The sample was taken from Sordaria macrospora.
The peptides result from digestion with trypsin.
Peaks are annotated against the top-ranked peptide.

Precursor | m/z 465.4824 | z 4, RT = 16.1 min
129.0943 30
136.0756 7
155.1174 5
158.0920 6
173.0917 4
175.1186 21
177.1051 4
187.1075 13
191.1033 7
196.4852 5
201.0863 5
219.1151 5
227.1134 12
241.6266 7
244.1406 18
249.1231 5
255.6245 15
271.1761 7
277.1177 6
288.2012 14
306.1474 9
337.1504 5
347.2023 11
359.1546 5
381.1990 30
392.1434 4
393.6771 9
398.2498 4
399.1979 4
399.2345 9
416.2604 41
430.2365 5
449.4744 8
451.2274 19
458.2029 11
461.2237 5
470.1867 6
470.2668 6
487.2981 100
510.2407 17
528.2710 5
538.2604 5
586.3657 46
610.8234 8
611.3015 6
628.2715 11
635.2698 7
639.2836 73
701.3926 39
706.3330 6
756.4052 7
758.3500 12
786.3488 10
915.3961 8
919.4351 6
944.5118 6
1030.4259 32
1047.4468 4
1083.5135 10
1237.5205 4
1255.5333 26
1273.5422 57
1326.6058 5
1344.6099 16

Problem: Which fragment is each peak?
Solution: 175.1186 [y1]; 288.2012 [y2]; 416.2604 [y3]; 487.2981 [y4]; 586.3657 [y5]; 701.3926 [y6]; 944.5118 [y8]; 244.1406 [b2]; 381.1990 [b3]; 191.1033 [b3(2+)]; 510.2407 [b4]; 255.6245 [b4(2+)]; 639.2836 [b5]; 786.3488 [b6]; 393.6771 [b6(2+)]; 915.3961 [b7]; 458.2029 [b7(2+)]; 1030.4259 [b8]; 1273.5422 [b10]; 158.0920 [y1-NH3]; 271.1761 [y2-NH3]; 398.2498 [y3-H2O]; 399.2345 [y3-NH3]; 470.2668 [y4-NH3]; 528.2710 [y9-H2O(2+)]; 227.1134 [b2-NH3]; 1255.5333 [b10-H2O]; 628.2715 [b10-H2O(2+)]; 461.2237 [parent-NH3(4+)]; 249.1231 [int EF-CO]; 277.1177 [int EF]; 359.1546 [int DKD]; 392.1434 [int FED]

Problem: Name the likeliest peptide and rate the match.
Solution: SRHEEFEDKDVAQLR (0.99)

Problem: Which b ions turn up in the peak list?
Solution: b2, b3, b4, b5, b6, b7, b8 and b10.

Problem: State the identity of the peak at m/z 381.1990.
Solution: Identity of m/z 381.1990: b3 - the first 3 residues (SRH), charge 1+.